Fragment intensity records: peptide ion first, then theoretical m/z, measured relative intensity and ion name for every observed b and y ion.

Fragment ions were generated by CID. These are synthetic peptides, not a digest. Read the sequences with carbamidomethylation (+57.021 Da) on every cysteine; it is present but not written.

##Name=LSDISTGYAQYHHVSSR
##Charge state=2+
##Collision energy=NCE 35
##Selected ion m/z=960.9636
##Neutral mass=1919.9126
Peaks
316.1503 Th, 50 = b3
349.1830 Th, 200 = y3
429.2344 Th, 30 = b4
448.2514 Th, 240 = y4
507.2492 Th, 30 = y8^2
516.2664 Th, 20 = b5
542.7678 Th, 30 = y9^2
585.3104 Th, 739 = y5
617.3141 Th, 10 = b6
624.2994 Th, 20 = y10^2
652.8102 Th, 70 = y11^2
674.3356 Th, 30 = b7
703.3340 Th, 200 = y12^2
722.3693 Th, 789 = y6
737.3415 Th, 20 = b13^2
746.8500 Th, 350 = y13^2
786.8757 Th, 70 = b14^2
803.3920 Th, 999 = y14^2
837.3989 Th, 70 = b8
860.9055 Th, 220 = y15^2
873.9077 Th, 30 = b16^2
885.4326 Th, 589 = y7
904.4215 Th, 70 = y16^2
908.4360 Th, 60 = b9
1013.4911 Th, 490 = y8
1036.4945 Th, 80 = b10
1084.5283 Th, 719 = y9
1199.5579 Th, 140 = b11
1247.5916 Th, 240 = y10
1304.6130 Th, 579 = y11
1336.6168 Th, 490 = b12
1405.6608 Th, 280 = y12
1473.6757 Th, 310 = b13
1492.6927 Th, 330 = y13
1572.7441 Th, 380 = b14
1659.7761 Th, 50 = b15
1746.8082 Th, 30 = b16
END

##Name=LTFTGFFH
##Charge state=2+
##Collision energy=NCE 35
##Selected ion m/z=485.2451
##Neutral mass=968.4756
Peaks
156.0768 Th, 13 = y1
215.1390 Th, 333 = b2
303.1452 Th, 26 = y2
362.2074 Th, 13 = b3
378.1792 Th, 179 = y6^2
428.7030 Th, 26 = y7^2
450.2136 Th, 51 = y3
463.2551 Th, 154 = b4
507.2350 Th, 282 = y4
608.2827 Th, 282 = y5
755.3511 Th, 999 = y6
856.3988 Th, 77 = y7
END

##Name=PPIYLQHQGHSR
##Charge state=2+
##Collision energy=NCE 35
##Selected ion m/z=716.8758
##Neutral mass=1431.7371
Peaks
262.1510 Th, 37 = y2
308.1969 Th, 125 = b3
361.1781 Th, 25 = y6^2
399.2099 Th, 75 = y3
425.2073 Th, 12 = y7^2
456.2314 Th, 200 = y4
471.2602 Th, 200 = b4
489.2638 Th, 25 = b8^2
517.7745 Th, 25 = b9^2
563.2811 Th, 200 = y9^2
584.2899 Th, 412 = y5
586.3040 Th, 50 = b10^2
619.8231 Th, 150 = y10^2
629.8200 Th, 87 = b11^2
668.3495 Th, 999 = y11^2
712.4028 Th, 25 = b6
721.3488 Th, 200 = y6
849.4617 Th, 587 = b7
962.4915 Th, 300 = y8
977.5203 Th, 200 = b8
1034.5417 Th, 50 = b9
1125.5548 Th, 300 = y9
1171.6007 Th, 62 = b10
1238.6389 Th, 100 = y10
1258.6327 Th, 50 = b11
1335.6917 Th, 75 = y11
END

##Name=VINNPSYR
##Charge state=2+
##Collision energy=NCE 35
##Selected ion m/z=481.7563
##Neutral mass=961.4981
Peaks
175.1190 Th, 30 = y1
213.1598 Th, 220 = b2
261.6372 Th, 60 = y4^2
327.2027 Th, 80 = b3
338.1823 Th, 60 = y2
375.6801 Th, 100 = y6^2
425.2143 Th, 30 = y3
432.2221 Th, 50 = y7^2
441.2456 Th, 210 = b4
522.2671 Th, 420 = y4
625.3304 Th, 10 = b6
636.3100 Th, 190 = y5
750.3529 Th, 999 = y6
788.3937 Th, 10 = b7
863.4370 Th, 20 = y7
END

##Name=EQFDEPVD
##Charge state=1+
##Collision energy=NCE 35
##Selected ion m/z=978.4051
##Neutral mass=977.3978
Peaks
330.1660 Th, 220 = y3
405.1768 Th, 20 = b3
459.2086 Th, 110 = y4
520.2038 Th, 30 = b4
574.2355 Th, 30 = y5
649.2464 Th, 999 = b5
721.3039 Th, 140 = y6
746.2991 Th, 40 = b6
845.3676 Th, 859 = b7
END

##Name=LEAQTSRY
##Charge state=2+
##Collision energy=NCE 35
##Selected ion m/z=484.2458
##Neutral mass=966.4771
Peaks
182.0812 Th, 463 = y1
243.1339 Th, 32 = b2
314.1711 Th, 273 = b3
327.6639 Th, 21 = y5^2
338.1823 Th, 284 = y2
393.7089 Th, 704 = b7^2
425.2143 Th, 736 = y3
427.7038 Th, 32 = y7^2
442.2296 Th, 284 = b4
526.2620 Th, 999 = y4
543.2773 Th, 294 = b5
630.3093 Th, 74 = b6
654.3206 Th, 936 = y5
786.4105 Th, 883 = b7
END

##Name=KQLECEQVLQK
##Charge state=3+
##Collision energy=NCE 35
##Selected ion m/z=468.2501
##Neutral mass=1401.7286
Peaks
147.1128 Th, 90 = y1
244.1656 Th, 30 = y4^2
250.1474 Th, 10 = b4^2
257.1608 Th, 40 = b2
275.1714 Th, 90 = y2
308.1949 Th, 50 = y5^2
330.1627 Th, 90 = b5^2
370.2449 Th, 150 = b3
372.7162 Th, 30 = y6^2
388.2554 Th, 390 = y3
394.6840 Th, 280 = b6^2
452.7315 Th, 170 = y7^2
458.7133 Th, 470 = b7^2
487.3239 Th, 340 = y4
499.2875 Th, 270 = b4
508.2475 Th, 310 = b8^2
517.2527 Th, 150 = y8^2
564.7896 Th, 160 = b9^2
573.7948 Th, 80 = y9^2
615.3824 Th, 280 = y5
628.8188 Th, 999 = b10^2
637.8241 Th, 20 = y10^2
659.3181 Th, 70 = b5
744.4250 Th, 80 = y6
788.3607 Th, 60 = b6
916.4193 Th, 30 = b7
1015.4877 Th, 30 = b8
1128.5718 Th, 20 = b9
END

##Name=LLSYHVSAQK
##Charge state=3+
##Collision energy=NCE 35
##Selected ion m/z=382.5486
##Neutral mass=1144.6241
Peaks
227.1754 Th, 100 = b2
335.1876 Th, 30 = y6^2
416.7192 Th, 20 = y7^2
433.2405 Th, 20 = y4
460.2352 Th, 999 = y8^2
516.7773 Th, 110 = y9^2
532.3090 Th, 10 = y5
END

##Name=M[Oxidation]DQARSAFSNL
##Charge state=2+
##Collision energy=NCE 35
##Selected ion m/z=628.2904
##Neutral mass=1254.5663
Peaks
246.1448 Th, 108 = y2
263.0696 Th, 24 = b2
333.1768 Th, 193 = y3
353.1529 Th, 12 = b6^2
391.1282 Th, 60 = b3
462.1653 Th, 217 = b4
480.2453 Th, 229 = y4
497.2592 Th, 108 = y9^2
505.7216 Th, 96 = b9^2
551.2824 Th, 72 = y5
554.7727 Th, 349 = y10^2
562.7431 Th, 999 = b10^2
638.3144 Th, 36 = y6
705.2985 Th, 60 = b6
776.3356 Th, 373 = b7
794.4155 Th, 84 = y7
865.4526 Th, 36 = y8
923.4040 Th, 566 = b8
993.5112 Th, 72 = y9
1010.4360 Th, 265 = b9
1108.5382 Th, 12 = y10
1124.4789 Th, 12 = b10
END